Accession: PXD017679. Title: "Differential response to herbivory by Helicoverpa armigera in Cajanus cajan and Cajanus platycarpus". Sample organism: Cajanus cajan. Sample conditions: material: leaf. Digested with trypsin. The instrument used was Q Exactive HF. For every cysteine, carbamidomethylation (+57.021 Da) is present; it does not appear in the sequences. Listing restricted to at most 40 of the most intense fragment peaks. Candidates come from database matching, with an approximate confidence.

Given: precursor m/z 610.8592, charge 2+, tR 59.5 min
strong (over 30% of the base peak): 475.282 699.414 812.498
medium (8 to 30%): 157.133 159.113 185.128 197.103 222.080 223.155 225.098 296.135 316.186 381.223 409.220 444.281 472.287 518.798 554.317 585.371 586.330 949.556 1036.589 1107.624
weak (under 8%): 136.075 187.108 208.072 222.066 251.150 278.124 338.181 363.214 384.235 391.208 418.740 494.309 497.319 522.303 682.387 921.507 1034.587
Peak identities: 316.19 = y3 +PSI; 472.29 = y4 +R; 585.37 = y5 +L; 699.41 = y6 +N; 812.50 = y7 +L; 949.56 = y8 +H; 475.28 = y8++; 1036.59 = y9 +S; 518.80 = y9++; 1107.62 = y10 +A; 554.32 = y10++; 185.13 = b2 +IA; 409.22 = b4 +SH; 522.30 = b5 +L; 682.39 = y6-NH3; 391.21 = b4-H2O; 157.13 = a2; 381.22 = a4; 494.31 = a5; 197.10 = int(SH-CO); 223.16 = int(HL-CO); 225.10 = int(SH); 251.15 = int(HL); 278.12 = int(ASH-H2O); 296.14 = int(ASH); 338.18 = int(SHL); 384.24 = int(NLR); 497.32 = int(LNLR)
Best candidate: IASHLNLRPSI - 0.99
Modified residues: none; Chemical formula: C54H93N17O15; Calculated mass: 1219.7037 Da; Precursor mass error: +0.1 ppm; Explained intensity: 84%; Cleavages seen: 8 of 10; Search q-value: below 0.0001; From protein: Catalase (KK1_030561, A0A151RZ96); Species: Cajanus cajan; Observed mass: 1219.704 Da; Order taken from the database: P9-I11